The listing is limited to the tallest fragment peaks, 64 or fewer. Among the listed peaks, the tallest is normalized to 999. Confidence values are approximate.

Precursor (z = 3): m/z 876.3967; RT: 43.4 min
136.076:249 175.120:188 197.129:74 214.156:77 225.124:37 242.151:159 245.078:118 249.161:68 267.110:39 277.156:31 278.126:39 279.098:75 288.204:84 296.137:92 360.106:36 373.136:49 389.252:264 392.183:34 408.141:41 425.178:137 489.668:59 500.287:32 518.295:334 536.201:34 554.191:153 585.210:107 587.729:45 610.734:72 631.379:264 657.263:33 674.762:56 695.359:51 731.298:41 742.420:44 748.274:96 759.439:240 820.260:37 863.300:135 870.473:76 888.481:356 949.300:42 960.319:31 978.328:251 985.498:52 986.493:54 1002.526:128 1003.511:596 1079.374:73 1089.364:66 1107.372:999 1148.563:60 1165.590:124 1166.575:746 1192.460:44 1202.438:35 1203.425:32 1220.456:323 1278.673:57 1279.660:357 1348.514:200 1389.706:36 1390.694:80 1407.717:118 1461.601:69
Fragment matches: 175.120 = y1 +R, 288.204 = y2 +L, 389.252 = y3 +T, 518.295 = y4 +E, 631.379 = y5 +I, 759.439 = y6 +Q, 888.481 = y7 +E, 1003.511 = y8 +N[Deamidated], 1166.575 = y9 +Y, 1279.660 = y10 +L, 1407.717 = y11 +Q, 296.137 = b3 +SAH, 425.178 = b4 +E, 585.210 = b5 +C[Carbamidomethyl], 748.274 = b6 +Y, 863.300 = b7 +D, 978.328 = b8 +D, 489.668 = b8^2, 1107.372 = b9 +E, 554.191 = b9^2, 1220.456 = b10 +I, 610.734 = b10^2, 1348.514 = b11 +Q, 674.762 = b11^2, 1461.601 = b12 +L, 731.298 = b12^2, 500.287 = y4-18, 870.473 = y7-18, 985.498 = y8-18, 1148.563 = y9-18, 1389.706 = y11-18, 1390.694 = y11-17, 695.359 = y11-18^2, 278.126 = b3-18, 960.319 = b8-18, 1089.364 = b9-18, 1202.438 = b10-18, 1079.374 = a9, 1192.460 = a10, 214.156 = internal IQ-28, 242.151 = internal IQ, 245.078 = internal DE, 249.161 = internal LY-28, 267.110 = internal HE, 277.156 = internal LY, 279.098 = internal YD, 360.106 = internal DDE, 373.136 = internal N[Deamidated]EQ, 392.183 = internal LYN[Deamidated], 408.141 = internal YN[Deamidated]E, 536.201 = internal YN[Deamidated]EQ, 136.076 = immonium Y, 986.493 = y8-18+i
Top candidate: SAHEC[Carbamidomethyl]YDDEIQLYN[Deamidated]EQIETLR (99%)
Mods: carbamidomethylation on C5 and deamidation on N14; Elemental formula: C111H167N29O43S; Mass error: +7.2 ppm; Explained intensity: 93%; Bond coverage: 18 of 20; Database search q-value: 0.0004; From protein: Filensin (BFSP1, Q12934); Precursor neutral mass: 2626.168 Da; Order taken from the database: S1-H3

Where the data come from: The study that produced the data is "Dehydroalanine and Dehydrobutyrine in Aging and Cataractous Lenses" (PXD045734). This sample is of Homo sapiens origin. The sample: material: lens fiber cells; extract: urea-insoluble fraction; lens region: outer nucleus. Digestion of the proteins employed trypsin. Fragmentation was carried out by HCD, with Q Exactive as the instrument.